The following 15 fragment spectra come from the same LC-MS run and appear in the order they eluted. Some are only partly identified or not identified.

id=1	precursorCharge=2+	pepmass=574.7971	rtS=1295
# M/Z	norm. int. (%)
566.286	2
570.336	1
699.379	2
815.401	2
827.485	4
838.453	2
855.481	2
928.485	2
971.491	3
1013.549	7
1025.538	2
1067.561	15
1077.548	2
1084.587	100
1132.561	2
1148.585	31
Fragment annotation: 1148.585 (precursor); 827.485 (a8); 855.481 (b8); 928.485 (y10-CH4SO); 699.379 (b7); 815.401 (y9-CH4SO); 838.453 (b8-NH3); 566.286 (precursor-NH3²⁺); 570.336 (b6)
Sequence: RIGSGVERM(ox)GA
Confidence: probable, 90%
Other possibilities: -
Chemical formula: C45H81N17O16S | Precursor mass error: +2.5 ppm

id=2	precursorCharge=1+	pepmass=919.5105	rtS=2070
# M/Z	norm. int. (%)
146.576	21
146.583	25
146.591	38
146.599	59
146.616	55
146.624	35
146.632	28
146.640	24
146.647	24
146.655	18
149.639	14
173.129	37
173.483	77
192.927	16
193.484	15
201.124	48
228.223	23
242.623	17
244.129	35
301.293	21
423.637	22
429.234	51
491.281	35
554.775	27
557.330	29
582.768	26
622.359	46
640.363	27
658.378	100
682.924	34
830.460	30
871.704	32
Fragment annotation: 658.378 (b6); 429.234 (b4); 201.124 (b2); 173.129 (a2); 491.281 (y5); 244.129 (y3-H2O); 830.460 (b8); 557.330 (b5); 640.363 (b6-H2O)
Sequence: SLIDKTTAA
Confidence: secure, 99%
Other possibilities: -
Chemical formula: C39H70N10O15 | Precursor mass error: +1.1 ppm

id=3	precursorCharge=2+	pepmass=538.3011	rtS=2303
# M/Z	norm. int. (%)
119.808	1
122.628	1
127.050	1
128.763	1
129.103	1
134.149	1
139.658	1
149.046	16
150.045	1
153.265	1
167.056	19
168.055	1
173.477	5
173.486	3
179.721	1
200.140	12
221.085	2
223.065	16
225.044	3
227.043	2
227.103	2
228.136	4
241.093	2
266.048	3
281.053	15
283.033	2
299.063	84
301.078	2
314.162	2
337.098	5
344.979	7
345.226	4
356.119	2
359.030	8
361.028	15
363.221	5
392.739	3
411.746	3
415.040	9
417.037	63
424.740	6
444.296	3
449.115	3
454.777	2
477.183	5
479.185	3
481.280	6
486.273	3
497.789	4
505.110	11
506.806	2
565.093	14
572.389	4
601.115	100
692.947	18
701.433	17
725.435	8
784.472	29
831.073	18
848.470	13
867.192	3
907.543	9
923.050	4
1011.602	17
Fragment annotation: 784.472 (y7-CH4SO); 701.433 (y6); 848.470 (y7); 200.140 (a2); 424.740 (y7²⁺); 481.280 (y8²⁺); 228.136 (b2); 345.226 (y3); 572.389 (y5); 444.296 (y4); 392.739 (y7-CH4SO²⁺)
Sequence: NLM(ox)EKVRGL
Confidence: probable, 90%
Other possibilities: -
Chemical formula: C45H82N14O14S | Precursor mass error: +1.9 ppm

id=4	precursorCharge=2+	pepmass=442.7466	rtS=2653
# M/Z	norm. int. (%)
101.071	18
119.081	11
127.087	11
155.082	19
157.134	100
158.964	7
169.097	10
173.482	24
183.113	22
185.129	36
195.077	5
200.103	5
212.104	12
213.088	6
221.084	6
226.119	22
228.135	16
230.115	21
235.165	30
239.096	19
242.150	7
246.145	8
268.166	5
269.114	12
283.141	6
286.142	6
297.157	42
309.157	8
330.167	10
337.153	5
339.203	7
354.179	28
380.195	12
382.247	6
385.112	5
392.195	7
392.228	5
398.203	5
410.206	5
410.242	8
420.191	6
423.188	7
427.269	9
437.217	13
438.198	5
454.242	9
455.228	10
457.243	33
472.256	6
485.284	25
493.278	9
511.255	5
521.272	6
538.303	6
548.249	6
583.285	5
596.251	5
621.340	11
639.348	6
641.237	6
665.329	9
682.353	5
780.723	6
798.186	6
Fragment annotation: 157.134 (a2); 297.157 (int(PAQ)); 185.129 (b2); 457.243 (y4-H2O); 354.179 (int(GPAQ)); 226.119 (int(GPA)); 101.071 (Q immonium); 228.135 (y2-H2O); 621.340 (b7-H2O); 330.167 (y3-NH3); 410.242 (b5); 246.145 (y2); 339.203 (b4); 242.150 (b3); 382.247 (a5); 521.272 (b6-NH3); 538.303 (b6); 639.348 (b7); 268.166 (int(LGP)); 392.228 (b5-H2O); 682.353 (y7-H2O); 398.203 (int(PAQT))
Sequence: ALGPAQTQV
Confidence: secure, 99%
Other possibilities: -
Chemical formula: C38H65N11O13 | Precursor mass error: +2.6 ppm

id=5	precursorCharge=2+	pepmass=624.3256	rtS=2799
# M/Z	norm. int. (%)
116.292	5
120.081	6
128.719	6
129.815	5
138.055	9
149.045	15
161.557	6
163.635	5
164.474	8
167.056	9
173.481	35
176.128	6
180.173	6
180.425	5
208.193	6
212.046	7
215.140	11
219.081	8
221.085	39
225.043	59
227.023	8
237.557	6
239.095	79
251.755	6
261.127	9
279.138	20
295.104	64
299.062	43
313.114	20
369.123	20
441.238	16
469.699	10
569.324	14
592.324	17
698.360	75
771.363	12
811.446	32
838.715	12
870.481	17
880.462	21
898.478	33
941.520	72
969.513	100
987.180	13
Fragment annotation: 969.513 (b10); 698.360 (b7); 941.520 (a10); 898.478 (b9); 811.446 (b8); 880.462 (b9-H2O); 279.138 (y2); 592.324 (precursor-CH4SO²⁺); 870.481 (a9); 215.140 (y2-CH4SO); 261.127 (y2-H2O)
Sequence: AQARAAEISAM(ox)L
Confidence: probable, 90%
Other possibilities: -
Chemical formula: C51H90N16O18S | Precursor mass error: +2.1 ppm

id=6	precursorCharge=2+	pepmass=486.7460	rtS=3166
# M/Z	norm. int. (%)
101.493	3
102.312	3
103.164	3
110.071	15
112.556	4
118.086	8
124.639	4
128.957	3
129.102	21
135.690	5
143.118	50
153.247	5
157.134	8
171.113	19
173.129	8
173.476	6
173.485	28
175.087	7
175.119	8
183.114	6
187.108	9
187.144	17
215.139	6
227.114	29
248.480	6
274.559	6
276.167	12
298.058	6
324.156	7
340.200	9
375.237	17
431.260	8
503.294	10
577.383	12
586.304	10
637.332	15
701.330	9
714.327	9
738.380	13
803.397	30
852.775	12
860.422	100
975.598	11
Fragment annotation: 143.118 (a2); 227.114 (y2); 171.113 (b2); 637.332 (y6-CH4SO); 110.071 (H immonium); 738.380 (y7-CH4SO); 586.304 (y5); 701.330 (y6); 340.200 (y3)
Sequence: GLTDVM(ox)LHA
Confidence: secure, 99%
Other possibilities: -
Chemical formula: C41H69N11O14S | Precursor mass error: +2.9 ppm

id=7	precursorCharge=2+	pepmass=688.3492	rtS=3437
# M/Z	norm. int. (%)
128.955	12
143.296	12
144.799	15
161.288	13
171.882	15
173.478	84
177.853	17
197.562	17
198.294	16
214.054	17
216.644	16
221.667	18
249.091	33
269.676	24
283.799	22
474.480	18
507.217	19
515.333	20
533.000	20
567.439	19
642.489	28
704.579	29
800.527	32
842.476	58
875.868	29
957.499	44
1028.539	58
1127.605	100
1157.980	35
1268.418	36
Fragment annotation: 1127.605 (y10); 842.476 (y7); 1028.539 (y9); 957.499 (y8); 249.091 (b2); 515.333 (y4)
Sequence: TM(ox)VADTPENLRL
Confidence: probable, 90%
Other possibilities: -
Chemical formula: C57H98N16O21S | Precursor mass error: +1.8 ppm

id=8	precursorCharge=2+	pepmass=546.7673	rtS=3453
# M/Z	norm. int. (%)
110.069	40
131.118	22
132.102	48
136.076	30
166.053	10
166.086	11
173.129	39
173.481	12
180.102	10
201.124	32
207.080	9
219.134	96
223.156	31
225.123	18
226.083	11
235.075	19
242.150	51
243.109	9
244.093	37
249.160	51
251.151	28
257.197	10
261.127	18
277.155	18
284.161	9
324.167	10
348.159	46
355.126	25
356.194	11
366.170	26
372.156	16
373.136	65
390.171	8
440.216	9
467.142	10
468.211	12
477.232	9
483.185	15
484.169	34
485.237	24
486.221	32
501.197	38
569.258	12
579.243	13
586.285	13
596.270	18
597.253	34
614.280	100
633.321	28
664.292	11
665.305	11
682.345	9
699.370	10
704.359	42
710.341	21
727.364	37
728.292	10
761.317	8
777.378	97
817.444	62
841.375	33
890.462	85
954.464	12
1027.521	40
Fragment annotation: 614.280 (b5); 219.134 (y2); 373.136 (int(NEE)); 242.150 (b2); 132.102 (y1); 348.159 (y3-H2O); 501.197 (int(QNEE)); 727.364 (b6); 597.253 (b5-NH3); 486.221 (int(NEEI)); 201.124 (y2-H2O); 366.170 (y3); 355.126 (int(NEE-H2O)); 485.237 (b4); 710.341 (b6-NH3); 596.270 (b5-H2O); 225.123 (b2-NH3); 586.285 (a5); 468.211 (b4-NH3); 356.194 (b3); 699.370 (a6); 390.171 (int(EIM(ox)))
Sequence: IQNEEIM(ox)SL
Confidence: secure, 99%
Other possibilities: -
Chemical formula: C45H77N11O18S | Precursor mass error: +2.9 ppm

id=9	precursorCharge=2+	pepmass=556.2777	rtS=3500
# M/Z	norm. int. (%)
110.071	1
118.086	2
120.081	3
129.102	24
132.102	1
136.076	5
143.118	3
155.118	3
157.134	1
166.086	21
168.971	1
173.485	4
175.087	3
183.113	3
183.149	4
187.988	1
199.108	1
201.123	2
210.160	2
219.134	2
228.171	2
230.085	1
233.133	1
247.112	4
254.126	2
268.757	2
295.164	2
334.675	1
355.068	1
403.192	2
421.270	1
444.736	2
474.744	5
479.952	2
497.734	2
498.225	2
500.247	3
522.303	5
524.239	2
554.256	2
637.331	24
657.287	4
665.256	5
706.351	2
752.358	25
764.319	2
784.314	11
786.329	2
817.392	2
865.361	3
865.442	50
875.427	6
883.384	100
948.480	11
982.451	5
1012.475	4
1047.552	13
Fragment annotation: 865.442 (y7); 752.358 (y6); 637.331 (y5); 948.480 (y8-CH4SO); 136.076 (Y immonium); 522.303 (y4); 247.112 (b2); 1012.475 (y8); 500.247 (int(LDDR)); 183.113 (b2-CH4SO); 817.392 (b7); 497.734 (y8-H2O²⁺); 295.164 (y2); 498.225 (y8-NH3²⁺); 132.102 (y1)
Sequence: VM(ox)LDDRAYL
Confidence: secure, 99%
Other possibilities: -
Chemical formula: C48H78N12O16S | Precursor mass error: +2.6 ppm

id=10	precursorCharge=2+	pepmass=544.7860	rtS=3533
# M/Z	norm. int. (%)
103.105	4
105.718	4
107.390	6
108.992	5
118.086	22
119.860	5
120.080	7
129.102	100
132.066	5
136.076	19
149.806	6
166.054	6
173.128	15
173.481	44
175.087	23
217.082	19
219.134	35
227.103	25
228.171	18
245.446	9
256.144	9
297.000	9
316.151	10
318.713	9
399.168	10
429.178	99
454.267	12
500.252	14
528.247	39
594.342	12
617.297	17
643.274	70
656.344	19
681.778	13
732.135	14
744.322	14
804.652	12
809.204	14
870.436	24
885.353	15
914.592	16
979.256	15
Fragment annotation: nothing assigned
Sequence: not identified

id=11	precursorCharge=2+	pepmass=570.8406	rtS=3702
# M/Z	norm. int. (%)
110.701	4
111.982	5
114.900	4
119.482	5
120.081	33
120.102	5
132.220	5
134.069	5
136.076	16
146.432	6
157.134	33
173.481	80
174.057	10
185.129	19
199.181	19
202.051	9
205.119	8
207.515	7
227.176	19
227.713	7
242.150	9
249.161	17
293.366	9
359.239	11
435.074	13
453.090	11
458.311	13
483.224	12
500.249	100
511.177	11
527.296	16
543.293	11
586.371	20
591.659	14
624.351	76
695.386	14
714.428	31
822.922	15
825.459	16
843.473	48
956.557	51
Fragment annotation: 956.557 (y8); 843.473 (y7); 157.134 (a2); 714.428 (y6); 586.371 (y5); 185.129 (b2); 825.459 (y7-H2O); 458.311 (y4); 359.239 (y3)
Sequence: ALLEQQVRAL
Confidence: secure, 99%
Other possibilities: -
Chemical formula: C50H89N15O15 | Precursor mass error: +0.3 ppm

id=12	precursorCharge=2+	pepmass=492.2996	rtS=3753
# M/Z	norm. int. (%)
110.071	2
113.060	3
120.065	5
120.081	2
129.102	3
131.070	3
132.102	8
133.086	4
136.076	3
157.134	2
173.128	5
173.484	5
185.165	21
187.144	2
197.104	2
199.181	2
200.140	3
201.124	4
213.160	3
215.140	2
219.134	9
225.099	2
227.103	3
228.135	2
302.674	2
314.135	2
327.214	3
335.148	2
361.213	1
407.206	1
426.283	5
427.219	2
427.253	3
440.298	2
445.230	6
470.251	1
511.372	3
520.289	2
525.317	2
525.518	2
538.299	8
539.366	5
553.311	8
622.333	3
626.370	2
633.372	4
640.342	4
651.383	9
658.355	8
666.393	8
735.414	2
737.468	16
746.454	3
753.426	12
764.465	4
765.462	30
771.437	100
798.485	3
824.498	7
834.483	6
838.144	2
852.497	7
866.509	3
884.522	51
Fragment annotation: 771.437 (y7); 884.522 (y8); 765.462 (b7); 185.165 (a2); 737.468 (a7); 753.426 (y7-H2O); 219.134 (y2); 132.102 (y1); 852.497 (b8); 824.498 (a8); 445.230 (y4); 834.483 (b8-H2O); 426.283 (b4); 539.366 (b5); 201.124 (y2-H2O); 511.372 (a5); 227.103 (int(PE)); 213.160 (b2); 327.214 (int(LGR)); 866.509 (y8-H2O); 314.135 (int(PES)); 440.298 (int(LGRL)); 427.219 (y4-H2O)
Sequence: VLGRLPESL
Confidence: secure, 99%
Other possibilities: -
Chemical formula: C44H78N12O13 | Precursor mass error: +3.6 ppm

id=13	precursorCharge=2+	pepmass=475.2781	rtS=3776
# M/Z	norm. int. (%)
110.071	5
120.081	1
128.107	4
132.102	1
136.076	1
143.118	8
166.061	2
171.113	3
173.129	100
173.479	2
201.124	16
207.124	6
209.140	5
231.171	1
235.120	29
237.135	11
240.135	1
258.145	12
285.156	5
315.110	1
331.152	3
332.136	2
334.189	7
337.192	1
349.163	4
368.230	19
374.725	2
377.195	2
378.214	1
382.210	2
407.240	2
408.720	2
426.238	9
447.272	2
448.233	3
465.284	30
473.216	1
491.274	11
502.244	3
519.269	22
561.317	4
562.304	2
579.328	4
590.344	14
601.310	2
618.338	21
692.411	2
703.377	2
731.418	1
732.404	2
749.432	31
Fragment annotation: 173.129 (a2); 749.432 (y7); 465.284 (y4); 235.120 (int(PH)); 368.230 (y3); 201.124 (b2); 258.145 (b3); 237.135 (int(HV)); 143.118 (int(LG-CO)); 334.189 (int(PHV)); 207.124 (int(PH-CO)); 209.140 (int(HV-CO)); 285.156 (int(GIN)); 110.071 (H immonium); 349.163 (int(NPH)); 579.328 (y5); 171.113 (int(LG)); 448.233 (int(NPHV)); 382.210 (int(GINP)); 447.272 (y4-H2O); 732.404 (y7-NH3); 692.411 (y6); 562.304 (y5-NH3); 231.171 (y2); 132.102 (y1); 240.135 (b3-H2O)
Sequence: SLGINPHVL
Confidence: secure, 99%
Other possibilities: -
Chemical formula: C43H72N12O12 | Precursor mass error: +2.5 ppm

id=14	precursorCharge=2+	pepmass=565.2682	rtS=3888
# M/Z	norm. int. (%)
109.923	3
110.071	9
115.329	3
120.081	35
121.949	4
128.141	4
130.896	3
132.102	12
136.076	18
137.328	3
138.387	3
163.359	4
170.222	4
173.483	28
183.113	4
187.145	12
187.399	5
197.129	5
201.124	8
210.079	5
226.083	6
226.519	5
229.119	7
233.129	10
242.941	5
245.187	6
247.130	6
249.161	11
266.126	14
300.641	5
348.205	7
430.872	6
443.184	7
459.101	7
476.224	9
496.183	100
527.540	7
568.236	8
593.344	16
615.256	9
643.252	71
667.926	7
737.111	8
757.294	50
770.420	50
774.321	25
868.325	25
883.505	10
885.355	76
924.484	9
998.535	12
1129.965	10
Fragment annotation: 496.183 (b4); 885.355 (b7); 643.252 (b5); 757.294 (b6); 120.081 (F immonium); 868.325 (b7-NH3); 266.126 (b2); 132.102 (y1); 615.256 (a5); 110.071 (H immonium); 443.184 (b7²⁺); 245.187 (y2)
Sequence: HQDDFNQLL
Confidence: secure, 99%
Other possibilities: -
Chemical formula: C49H72N14O17 | Precursor mass error: +1.6 ppm

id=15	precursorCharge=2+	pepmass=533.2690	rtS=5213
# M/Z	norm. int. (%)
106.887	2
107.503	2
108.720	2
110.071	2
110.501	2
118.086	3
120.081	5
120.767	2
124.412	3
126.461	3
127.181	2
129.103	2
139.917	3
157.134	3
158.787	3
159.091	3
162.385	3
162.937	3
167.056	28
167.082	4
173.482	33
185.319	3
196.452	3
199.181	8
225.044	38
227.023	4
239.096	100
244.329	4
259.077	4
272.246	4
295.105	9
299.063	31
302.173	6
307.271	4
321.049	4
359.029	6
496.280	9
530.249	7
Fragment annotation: 496.280 (y5); 302.173 (y3); 259.077 (b2); 118.086 (y1)
Sequence: (pyro)-QM(ox)PTLPPPSV
Confidence: probable, 90%
Other possibilities: -
Chemical formula: C48H76N10O15S | Precursor mass error: +2.1 ppm

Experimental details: Sample species: Homo sapiens. HLA-I complexes from SK-N-MC/HLA-A*02:01 cells were immunoprecipitated (bb7.2 then w6/32) and acid-eluted. Peptides were fractionated on monolithic C18 RP-HPLC into pools, then analysed label-free on an Orbitrap Fusion. Digestion: none; peptides measured without protease treatment. The mass spectrometer was Orbitrap Fusion.